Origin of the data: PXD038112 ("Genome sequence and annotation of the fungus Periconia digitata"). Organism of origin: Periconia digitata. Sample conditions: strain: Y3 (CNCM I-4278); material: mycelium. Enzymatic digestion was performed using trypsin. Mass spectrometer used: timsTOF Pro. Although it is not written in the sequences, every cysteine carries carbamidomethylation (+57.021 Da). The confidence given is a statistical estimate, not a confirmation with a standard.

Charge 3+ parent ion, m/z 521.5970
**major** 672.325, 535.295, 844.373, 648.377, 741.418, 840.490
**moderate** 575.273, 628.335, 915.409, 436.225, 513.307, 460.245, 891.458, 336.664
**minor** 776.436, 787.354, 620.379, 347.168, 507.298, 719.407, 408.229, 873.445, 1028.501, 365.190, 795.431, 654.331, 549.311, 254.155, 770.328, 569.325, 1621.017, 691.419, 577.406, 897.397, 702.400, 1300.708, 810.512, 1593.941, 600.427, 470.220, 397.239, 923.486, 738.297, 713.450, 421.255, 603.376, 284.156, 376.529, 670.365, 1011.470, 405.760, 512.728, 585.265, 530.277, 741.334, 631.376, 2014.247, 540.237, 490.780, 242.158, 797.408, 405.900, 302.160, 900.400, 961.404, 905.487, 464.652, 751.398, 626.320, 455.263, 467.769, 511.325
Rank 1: HINAVLAGDPDIGDR
Estimated confidence: very strong
Also possible: none found
Modifications: none
Chemical formula: C66H107N21O23
Calculated monoisotopic mass: 1561.7849 Da
Matched intensity: 69%
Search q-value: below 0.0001
Measured neutral mass: 1561.769 Da
Peak labels: y(3) (347.168), y(4) (460.245), y(5) (575.273), y(6) (672.325), y(6)^2 (336.664), y(7) (787.354), y(8) (844.373), y(9) (915.409), y(10) (1028.501), b(3) (365.190), b(4) (436.225), b(5) (535.295), b(6) (648.377), b(7) (719.407), b(8) (776.436), b(9) (891.458), y(7)-17 (770.328), y(9)-18 (897.397), y(10)-17 (1011.470), b(9)-18 (873.445), a(4) (408.229), a(5) (507.298), a(6) (620.379), a(7) (691.419)
Another precursor seems to contribute: TTVLDPIQR (2+, m/z 521.79): y(4) (513.307), b(5) (530.277), y(5) (628.335), y(6) (741.418), y(7) (840.490)